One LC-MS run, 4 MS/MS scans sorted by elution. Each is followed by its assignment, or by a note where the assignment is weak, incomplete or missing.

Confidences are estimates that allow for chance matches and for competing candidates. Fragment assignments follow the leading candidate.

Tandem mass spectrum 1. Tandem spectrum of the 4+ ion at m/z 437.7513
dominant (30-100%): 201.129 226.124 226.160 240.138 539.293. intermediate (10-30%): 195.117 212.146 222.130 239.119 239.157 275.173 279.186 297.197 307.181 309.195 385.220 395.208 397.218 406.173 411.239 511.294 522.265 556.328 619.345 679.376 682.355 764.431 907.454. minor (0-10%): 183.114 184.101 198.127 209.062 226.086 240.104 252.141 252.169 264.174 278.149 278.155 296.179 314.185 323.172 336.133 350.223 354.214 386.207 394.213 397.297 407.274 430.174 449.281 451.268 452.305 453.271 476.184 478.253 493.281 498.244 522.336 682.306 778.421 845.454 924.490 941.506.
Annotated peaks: 275.17 y2; 323.17 y5²⁺; 941.51 y8; 619.35 y11²⁺; 511.29 b5; 679.38 b7; 385.22 y3-H2O; 386.21 y3-NH3; 924.49 y8-NH3; 493.28 b5-H2O
Candidate peptides: {"DLKPGAPKPKANQQKQ": 0.90}
Chemical formula: C76H130N24O23; Calculated monoisotopic mass: 1746.9741 Da; Order not fixed by the main ion series: D1-G5, A6-P7, P9-A11, N12-Q14, K15-Q16

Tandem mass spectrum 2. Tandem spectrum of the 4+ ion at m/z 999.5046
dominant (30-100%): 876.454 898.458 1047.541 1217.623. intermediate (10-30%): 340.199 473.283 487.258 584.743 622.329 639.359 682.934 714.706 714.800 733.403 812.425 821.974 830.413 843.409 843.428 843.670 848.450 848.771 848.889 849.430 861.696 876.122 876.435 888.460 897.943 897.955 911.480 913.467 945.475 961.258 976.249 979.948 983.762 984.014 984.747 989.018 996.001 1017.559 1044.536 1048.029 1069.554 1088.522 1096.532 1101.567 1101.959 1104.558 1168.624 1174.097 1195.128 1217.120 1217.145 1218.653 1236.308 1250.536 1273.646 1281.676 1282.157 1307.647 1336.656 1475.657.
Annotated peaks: 849.43 y14²⁺; 897.96 y15²⁺; 1047.54 y17²⁺; 1104.56 y18²⁺; 1168.62 y19²⁺; 1217.15 y20²⁺; 1069.55 y28³⁺; 876.45 b8; 487.26 b9²⁺; 1044.54 b10; 1101.57 b11; 830.41 b16²⁺; 1217.62 b23-H2O²⁺; 340.20 int(PKN); 639.36 int(PKNWL)
Candidate peptides: {"DLLFSRGSPAGM[+15.9949]SVQPKNWLPGPC[+45.9877]YRQQRVSKTKT": 0.90}

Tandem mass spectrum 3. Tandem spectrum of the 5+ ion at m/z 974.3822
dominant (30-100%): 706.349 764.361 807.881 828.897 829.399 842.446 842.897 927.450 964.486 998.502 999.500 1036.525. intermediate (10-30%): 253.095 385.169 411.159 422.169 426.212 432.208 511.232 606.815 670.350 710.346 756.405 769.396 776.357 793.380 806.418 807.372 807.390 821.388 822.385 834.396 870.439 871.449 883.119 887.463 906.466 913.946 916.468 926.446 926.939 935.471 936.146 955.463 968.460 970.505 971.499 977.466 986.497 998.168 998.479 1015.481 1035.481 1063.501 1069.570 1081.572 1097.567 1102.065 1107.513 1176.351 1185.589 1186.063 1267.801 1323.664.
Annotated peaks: none
Candidate peptides: unidentified

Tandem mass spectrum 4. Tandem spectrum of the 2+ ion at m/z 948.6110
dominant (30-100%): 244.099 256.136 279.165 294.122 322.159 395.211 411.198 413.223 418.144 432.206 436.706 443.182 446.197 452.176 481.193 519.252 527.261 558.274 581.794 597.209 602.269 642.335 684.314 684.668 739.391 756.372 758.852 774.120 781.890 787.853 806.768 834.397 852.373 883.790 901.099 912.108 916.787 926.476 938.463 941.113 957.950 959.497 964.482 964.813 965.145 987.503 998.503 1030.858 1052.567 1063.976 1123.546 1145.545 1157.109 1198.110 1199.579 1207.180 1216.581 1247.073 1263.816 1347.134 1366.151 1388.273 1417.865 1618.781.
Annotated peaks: none
Candidate peptides: unidentified

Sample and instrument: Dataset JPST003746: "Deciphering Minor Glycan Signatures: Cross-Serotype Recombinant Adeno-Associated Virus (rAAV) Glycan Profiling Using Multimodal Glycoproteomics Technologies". Sample conditions: organism: adeno-associated virus (recombinant vector); material: purified recombinant AAV vector preparation. Protein digestion was performed with Asp-N. Instrument | timsTOF fleX MALDI-2.